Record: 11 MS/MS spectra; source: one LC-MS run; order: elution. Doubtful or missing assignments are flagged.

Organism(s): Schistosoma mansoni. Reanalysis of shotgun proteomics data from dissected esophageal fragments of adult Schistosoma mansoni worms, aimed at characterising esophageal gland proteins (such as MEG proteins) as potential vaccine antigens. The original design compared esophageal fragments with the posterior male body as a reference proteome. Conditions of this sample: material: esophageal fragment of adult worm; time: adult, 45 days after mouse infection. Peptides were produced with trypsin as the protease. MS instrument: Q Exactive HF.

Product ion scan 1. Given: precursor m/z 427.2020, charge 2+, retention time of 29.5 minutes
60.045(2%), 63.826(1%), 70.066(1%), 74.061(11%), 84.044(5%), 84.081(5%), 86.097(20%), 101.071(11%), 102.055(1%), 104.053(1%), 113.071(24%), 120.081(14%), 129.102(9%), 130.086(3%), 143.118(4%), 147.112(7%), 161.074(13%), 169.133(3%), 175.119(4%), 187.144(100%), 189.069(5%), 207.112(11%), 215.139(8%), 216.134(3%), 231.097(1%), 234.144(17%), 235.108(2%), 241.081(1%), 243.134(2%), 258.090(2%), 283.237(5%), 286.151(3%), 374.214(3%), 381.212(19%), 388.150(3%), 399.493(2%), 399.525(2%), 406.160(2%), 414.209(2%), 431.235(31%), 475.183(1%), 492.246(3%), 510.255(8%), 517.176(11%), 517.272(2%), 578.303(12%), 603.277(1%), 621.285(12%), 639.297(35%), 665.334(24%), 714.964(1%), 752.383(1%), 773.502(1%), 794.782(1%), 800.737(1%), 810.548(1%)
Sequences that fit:
1) GMSFGAQR	0.99
Precursor mass error: -2.1 ppm | Cleavages seen: 5 of 7
Marked peaks:
175.119 y1
374.214 y3
431.235 y4
578.303 y5
665.334 y6
189.069 b2
286.151 y2-NH3
414.209 y4-NH3
258.090 b3-H2O
161.074 a2
60.045 immonium S
84.044 immonium Q-NH3
101.071 immonium Q
104.053 immonium M
120.081 immonium F
Looks chimeric with: TIEEFSK, 2+, precursor 427.22. Ions: y1 147.112, b2 215.139, y2 234.144, y3 381.212, y4 510.255, y5 639.297, y6 752.383

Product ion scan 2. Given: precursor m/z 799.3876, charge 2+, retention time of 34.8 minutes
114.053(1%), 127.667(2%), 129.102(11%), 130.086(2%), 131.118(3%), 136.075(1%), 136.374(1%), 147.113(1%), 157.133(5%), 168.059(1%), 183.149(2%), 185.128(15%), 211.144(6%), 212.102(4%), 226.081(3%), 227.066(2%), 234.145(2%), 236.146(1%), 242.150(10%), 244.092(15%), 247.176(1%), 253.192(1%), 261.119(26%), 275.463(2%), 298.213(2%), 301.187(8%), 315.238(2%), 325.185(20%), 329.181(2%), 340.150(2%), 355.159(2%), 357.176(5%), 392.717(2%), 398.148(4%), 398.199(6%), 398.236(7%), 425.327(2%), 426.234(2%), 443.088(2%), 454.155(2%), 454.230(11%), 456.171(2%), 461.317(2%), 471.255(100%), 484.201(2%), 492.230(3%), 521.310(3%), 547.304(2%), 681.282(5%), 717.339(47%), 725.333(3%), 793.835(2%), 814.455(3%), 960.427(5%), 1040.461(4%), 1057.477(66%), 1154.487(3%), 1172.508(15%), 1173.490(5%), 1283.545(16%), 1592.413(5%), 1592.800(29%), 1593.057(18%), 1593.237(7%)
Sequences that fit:
1) LAIQDPNEPQEESK	0.99
Precursor mass error: -1.6 ppm | Cleavages seen: 9 of 13
Marked peaks:
147.113 y1
234.145 y2
492.230 y4
717.339 y6
960.427 y8
1057.477 y9
1172.508 y10
185.128 b2
298.213 b3
129.102 y1-H2O
130.086 y1-NH3
1040.461 y9-NH3
1154.487 y10-H2O
1283.545 y11-NH3
157.133 a2
355.159 int. EPQ
357.176 int. IQD
454.230 int. IQDP
456.171 int. DPNE
484.201 int. EPQE

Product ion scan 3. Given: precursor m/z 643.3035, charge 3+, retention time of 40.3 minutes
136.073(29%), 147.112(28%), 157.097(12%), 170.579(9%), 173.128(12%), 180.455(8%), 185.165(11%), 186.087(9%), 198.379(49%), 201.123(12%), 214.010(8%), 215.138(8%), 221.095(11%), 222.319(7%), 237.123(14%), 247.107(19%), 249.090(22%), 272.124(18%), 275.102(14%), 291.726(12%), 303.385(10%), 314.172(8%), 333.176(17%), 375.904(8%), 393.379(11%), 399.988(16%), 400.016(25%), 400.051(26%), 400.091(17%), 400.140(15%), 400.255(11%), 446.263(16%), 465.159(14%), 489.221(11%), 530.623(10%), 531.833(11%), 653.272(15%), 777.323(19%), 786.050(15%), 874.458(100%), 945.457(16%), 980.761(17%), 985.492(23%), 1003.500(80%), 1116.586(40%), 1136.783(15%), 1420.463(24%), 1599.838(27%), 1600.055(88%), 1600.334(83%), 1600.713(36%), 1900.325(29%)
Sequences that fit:
1) M(+15.99)TYEGDVLEGQDKIGEK	0.90
Precursor mass error: +0.3 ppm | Cleavages seen: 7 of 16
Marked peaks:
147.112 y1
333.176 y3
446.263 y4
874.458 y8
1003.500 y9
1116.586 y10
249.090 b2
985.492 y9-H2O
221.095 a2
272.124 int. GDV
465.159 int. YEGD
136.073 immonium Y

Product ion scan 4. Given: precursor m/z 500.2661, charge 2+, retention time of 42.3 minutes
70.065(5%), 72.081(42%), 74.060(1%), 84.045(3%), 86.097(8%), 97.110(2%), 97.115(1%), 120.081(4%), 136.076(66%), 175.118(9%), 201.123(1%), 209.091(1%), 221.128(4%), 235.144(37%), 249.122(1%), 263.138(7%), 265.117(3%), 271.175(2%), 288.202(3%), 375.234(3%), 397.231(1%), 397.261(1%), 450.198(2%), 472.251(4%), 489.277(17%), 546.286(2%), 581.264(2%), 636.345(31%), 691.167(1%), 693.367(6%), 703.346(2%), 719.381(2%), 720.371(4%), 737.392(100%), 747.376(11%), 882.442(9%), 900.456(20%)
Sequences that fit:
1) VYTFNSIR	0.99
Precursor mass error: -0.9 ppm | Cleavages seen: 7 of 7
Marked peaks:
175.118 y1
288.202 y2
375.234 y3
489.277 y4
636.345 y5
737.392 y6
900.456 y7
263.138 b2
271.175 y2-NH3
472.251 y4-NH3
719.381 y6-H2O
720.371 y6-NH3
882.442 y7-H2O
235.144 a2
201.123 int. SI
221.128 int. TF-CO
249.122 int. TF
265.117 int. YT
450.198 int. TFNS
72.081 immonium V
74.060 immonium T
86.097 immonium L/I
120.081 immonium F
136.076 immonium Y

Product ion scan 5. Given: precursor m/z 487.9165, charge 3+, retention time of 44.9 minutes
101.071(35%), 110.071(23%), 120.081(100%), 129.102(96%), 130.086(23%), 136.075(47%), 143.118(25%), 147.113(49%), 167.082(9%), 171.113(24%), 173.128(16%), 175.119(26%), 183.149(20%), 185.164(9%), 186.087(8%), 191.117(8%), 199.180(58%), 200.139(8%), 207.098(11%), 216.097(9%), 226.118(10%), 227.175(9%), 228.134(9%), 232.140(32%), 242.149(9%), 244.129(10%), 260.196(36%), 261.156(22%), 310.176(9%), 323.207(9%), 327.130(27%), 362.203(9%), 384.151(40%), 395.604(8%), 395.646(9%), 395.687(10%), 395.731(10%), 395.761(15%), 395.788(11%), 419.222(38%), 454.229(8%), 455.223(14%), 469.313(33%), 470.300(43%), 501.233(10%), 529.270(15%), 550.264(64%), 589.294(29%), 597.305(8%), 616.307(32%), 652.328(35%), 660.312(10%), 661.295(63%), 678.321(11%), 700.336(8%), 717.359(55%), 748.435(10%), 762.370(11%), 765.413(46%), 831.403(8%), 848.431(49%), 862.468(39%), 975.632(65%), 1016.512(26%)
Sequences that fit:
1) ESQGVIGLQMGTNK	0.99
Precursor mass error: -1.1 ppm | Cleavages seen: 8 of 13
Marked peaks:
147.113 y1
261.156 y2
362.203 y3
419.222 y4
550.264 y5
678.321 y6
848.431 y8
501.233 b5
129.102 y1-H2O
130.086 y1-NH3
244.129 y2-NH3
660.312 y6-H2O
661.295 y6-NH3
831.403 y8-NH3
327.130 b3-H2O
384.151 b4-H2O
101.071 immonium Q

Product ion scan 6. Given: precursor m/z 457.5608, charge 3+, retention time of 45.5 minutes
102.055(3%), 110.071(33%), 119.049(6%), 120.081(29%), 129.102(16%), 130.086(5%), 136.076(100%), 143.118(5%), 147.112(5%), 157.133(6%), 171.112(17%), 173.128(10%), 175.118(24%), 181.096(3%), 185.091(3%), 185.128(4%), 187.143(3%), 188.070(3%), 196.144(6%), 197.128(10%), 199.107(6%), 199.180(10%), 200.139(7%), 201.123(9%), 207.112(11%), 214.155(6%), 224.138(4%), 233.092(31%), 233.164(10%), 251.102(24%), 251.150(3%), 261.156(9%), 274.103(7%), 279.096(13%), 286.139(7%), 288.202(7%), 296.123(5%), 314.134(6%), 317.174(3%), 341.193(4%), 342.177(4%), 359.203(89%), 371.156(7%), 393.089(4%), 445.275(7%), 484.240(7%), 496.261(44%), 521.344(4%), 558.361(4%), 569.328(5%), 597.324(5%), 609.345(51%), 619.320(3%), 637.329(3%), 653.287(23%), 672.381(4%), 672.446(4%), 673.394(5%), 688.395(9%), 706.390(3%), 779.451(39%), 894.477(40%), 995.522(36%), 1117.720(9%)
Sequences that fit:
1) YDPTDGLLHPSR	0.99
Precursor mass error: -1.5 ppm | Cleavages seen: 8 of 11
Marked peaks:
175.118 y1
359.203 y3
496.261 y4
609.345 y5
779.451 y7
894.477 y8
995.522 y9
279.096 b2
341.193 y3-H2O
342.177 y3-NH3
251.102 a2
143.118 int. GL-CO
171.112 int. GL
181.096 int. PT-H2O
185.091 int. PS
199.107 int. PT
251.150 int. LH
274.103 int. TDG
286.139 int. DGL
296.123 int. DPT-H2O
314.134 int. DPT
371.156 int. PTDG
484.240 int. PTDGL
597.324 int. PTDGLL
110.071 immonium H
136.076 immonium Y

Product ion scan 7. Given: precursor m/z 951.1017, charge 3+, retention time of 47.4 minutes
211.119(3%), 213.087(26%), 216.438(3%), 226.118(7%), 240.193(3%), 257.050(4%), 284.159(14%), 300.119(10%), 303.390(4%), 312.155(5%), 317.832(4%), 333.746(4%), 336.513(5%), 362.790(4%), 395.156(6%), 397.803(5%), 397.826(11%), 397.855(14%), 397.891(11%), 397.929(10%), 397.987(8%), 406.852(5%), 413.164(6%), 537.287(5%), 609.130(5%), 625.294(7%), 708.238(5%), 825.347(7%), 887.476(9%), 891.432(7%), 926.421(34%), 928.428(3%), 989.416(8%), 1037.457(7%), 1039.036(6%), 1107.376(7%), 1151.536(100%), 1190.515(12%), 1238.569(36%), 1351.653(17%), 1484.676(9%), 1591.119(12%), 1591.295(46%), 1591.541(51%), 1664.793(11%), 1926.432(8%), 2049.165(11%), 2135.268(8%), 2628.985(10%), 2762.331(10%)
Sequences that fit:
1) (+42.01)-ASPDVGM(+15.99)AYHTPSQISPQSGNMTTSTK	0.60
Marked peaks:
537.287 y5
926.421 y9
1151.536 y11
1238.569 y12
1351.653 y13
413.164 b4
1037.457 y10-NH3
395.156 b4-H2O
300.119 int. SPD
312.155 int. PDV

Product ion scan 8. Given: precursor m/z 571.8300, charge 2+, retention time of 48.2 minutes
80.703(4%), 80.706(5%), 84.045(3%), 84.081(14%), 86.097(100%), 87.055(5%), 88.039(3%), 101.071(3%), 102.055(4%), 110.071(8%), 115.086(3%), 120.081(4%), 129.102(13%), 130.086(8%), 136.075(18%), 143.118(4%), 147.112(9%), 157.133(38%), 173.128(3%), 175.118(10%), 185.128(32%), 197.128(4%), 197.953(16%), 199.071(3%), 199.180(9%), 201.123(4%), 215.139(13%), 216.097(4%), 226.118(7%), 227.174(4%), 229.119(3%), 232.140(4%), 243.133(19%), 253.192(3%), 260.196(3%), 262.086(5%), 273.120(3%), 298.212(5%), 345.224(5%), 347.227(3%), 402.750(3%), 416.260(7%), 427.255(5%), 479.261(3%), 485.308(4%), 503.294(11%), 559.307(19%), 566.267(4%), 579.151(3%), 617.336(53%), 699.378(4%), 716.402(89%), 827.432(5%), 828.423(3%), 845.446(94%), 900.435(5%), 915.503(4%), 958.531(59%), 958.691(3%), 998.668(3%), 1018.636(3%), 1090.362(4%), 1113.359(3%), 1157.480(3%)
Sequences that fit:
1) ALLEVNSAIGR	0.99
Precursor mass error: -0.1 ppm | Cleavages seen: 9 of 10
Marked peaks:
175.118 y1
232.140 y2
345.224 y3
416.260 y4
503.294 y5
617.336 y6
716.402 y7
845.446 y8
958.531 y9
185.128 b2
298.212 b3
427.255 b4
699.378 y7-NH3
827.432 y8-H2O
828.423 y8-NH3
157.133 a2
199.180 int. LL-CO
201.123 int. EV-CO
215.139 int. LE-CO
227.174 int. LL
229.119 int. EV
243.133 int. LE
273.120 int. NSA
84.045 immonium E-H2O
86.097 immonium L/I
87.055 immonium N
102.055 immonium E

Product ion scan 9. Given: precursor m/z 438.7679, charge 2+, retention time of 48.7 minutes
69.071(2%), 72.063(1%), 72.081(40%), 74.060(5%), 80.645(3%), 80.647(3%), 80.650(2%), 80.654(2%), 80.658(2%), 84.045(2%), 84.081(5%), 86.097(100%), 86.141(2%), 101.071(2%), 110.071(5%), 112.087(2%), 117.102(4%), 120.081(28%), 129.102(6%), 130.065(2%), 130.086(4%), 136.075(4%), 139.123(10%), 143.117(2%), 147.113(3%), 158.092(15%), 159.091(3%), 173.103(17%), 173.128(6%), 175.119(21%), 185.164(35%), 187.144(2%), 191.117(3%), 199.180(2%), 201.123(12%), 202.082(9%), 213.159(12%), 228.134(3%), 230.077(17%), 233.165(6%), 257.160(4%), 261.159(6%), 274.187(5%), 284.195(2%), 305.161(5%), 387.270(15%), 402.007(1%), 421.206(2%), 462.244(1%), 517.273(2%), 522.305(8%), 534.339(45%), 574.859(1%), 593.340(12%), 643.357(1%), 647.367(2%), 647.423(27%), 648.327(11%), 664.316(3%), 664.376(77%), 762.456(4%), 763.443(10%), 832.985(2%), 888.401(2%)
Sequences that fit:
1) IVAASLFR	0.99
Precursor mass error: -1.9 ppm | Cleavages seen: 5 of 7
Marked peaks:
175.119 y1
522.305 y4
593.340 y5
664.376 y6
763.443 y7
213.159 b2
284.195 b3
158.092 y1-NH3
305.161 y2-NH3
185.164 a2
173.128 int. SL-CO
201.123 int. SL
233.165 int. LF-CO
261.159 int. LF
72.081 immonium V
86.097 immonium L/I
112.087 immonium R-NH3
120.081 immonium F

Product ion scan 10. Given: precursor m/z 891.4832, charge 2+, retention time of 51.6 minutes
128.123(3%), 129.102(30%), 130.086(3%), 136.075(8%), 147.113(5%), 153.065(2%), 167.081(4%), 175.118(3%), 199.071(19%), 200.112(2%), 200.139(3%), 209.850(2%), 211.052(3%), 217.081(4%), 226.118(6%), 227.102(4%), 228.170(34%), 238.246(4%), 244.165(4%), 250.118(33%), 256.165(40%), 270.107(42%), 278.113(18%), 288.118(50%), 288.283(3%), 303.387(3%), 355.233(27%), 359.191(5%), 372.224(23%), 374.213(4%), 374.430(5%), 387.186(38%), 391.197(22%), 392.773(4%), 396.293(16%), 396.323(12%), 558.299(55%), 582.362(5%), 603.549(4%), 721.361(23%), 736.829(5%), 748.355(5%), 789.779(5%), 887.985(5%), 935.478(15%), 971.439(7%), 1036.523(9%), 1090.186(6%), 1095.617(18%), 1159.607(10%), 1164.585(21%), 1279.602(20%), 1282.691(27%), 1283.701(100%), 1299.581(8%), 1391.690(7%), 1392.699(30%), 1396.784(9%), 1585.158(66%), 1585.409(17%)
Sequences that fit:
1) DTAVIPSTVQTSPLPQK	0.90
Precursor mass error: -2.9 ppm | Cleavages seen: 7 of 16
Marked peaks:
147.113 y1
372.224 y3
582.362 y5
1282.691 y12
217.081 b2
288.118 b3
387.186 b4
129.102 y1-H2O
130.086 y1-NH3
199.071 b2-H2O
270.107 b3-H2O
359.191 a4
Looks chimeric with: NYILDQTNVYPSAQR, 2+, precursor 891.44. Ions: y1 175.118, b2 278.113, y3 374.213, b3 391.197, y5 558.299, y6 721.361, y12 1391.690

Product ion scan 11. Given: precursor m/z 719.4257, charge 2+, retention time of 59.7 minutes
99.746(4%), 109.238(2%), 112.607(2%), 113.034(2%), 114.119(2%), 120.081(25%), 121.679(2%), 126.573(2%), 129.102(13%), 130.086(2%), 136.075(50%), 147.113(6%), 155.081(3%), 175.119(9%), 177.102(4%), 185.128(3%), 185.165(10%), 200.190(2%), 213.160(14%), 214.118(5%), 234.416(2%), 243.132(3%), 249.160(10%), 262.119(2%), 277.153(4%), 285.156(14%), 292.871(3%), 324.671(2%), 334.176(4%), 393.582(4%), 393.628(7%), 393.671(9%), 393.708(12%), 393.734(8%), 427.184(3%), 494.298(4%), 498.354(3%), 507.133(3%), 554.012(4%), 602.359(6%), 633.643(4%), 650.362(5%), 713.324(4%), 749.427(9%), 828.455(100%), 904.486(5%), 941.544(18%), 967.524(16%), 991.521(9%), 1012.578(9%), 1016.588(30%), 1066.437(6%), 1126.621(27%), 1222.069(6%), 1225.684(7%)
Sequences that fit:
1) LVVNALPEVGIGTR	0.99
Precursor mass error: +1.2 ppm | Cleavages seen: 7 of 13
Marked peaks:
175.119 y1
602.359 y6
828.455 y8
941.544 y9
1012.578 y10
1126.621 y11
1225.684 y12
213.160 b2
185.165 a2
285.156 int. VNA